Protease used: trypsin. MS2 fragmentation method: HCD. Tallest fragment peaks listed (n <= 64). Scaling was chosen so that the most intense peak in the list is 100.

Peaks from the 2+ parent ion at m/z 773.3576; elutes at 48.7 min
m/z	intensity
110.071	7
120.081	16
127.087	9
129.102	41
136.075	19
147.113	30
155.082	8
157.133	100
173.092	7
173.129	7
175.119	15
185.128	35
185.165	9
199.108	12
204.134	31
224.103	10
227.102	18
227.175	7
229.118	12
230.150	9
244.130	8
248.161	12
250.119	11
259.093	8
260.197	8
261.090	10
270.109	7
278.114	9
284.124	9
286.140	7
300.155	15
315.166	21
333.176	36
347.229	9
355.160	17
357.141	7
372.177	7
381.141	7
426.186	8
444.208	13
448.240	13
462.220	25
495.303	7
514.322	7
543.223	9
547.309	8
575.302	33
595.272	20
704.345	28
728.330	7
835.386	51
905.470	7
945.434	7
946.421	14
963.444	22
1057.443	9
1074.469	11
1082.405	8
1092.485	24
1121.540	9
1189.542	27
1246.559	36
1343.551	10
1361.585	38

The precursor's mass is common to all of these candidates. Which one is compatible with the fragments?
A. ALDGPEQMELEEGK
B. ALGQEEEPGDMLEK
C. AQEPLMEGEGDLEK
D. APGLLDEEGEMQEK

Final answer: A, ALDGPEQMELEEGK. Matched b and y ions: 15 for A, 3 for B, 1 for C and 1 for D.

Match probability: 0.99
Fragment ions: {"y1": 147.113, "y2": 204.134, "y3": 333.176, "y4": 462.220, "y5": 575.302, "y6": 704.345, "y7": 835.386, "y8": 963.444, "y9": 1092.485, "y10": 1189.542, "y10 2+": 595.272, "y11": 1246.559, "y12": 1361.585, "b2": 185.128, "b3": 300.155, "y1-H2O": 129.102, "y3-H2O": 315.166, "y4-H2O": 444.208, "y8-H2O": 945.434, "y8-NH3": 946.421, "y9-H2O": 1074.469, "a2": 157.133, "internal GP-CO": 127.087, "internal GP": 155.082, "internal PE-CO": 199.108, "internal PE": 227.102, "internal LD": 229.118, "internal EE": 259.093, "internal ME": 261.090, "internal DGP": 270.109, "internal GPE": 284.124, "internal LDG": 286.140, "internal PEQ": 355.160, "internal ELE": 372.177, "internal PEQMEL": 728.330}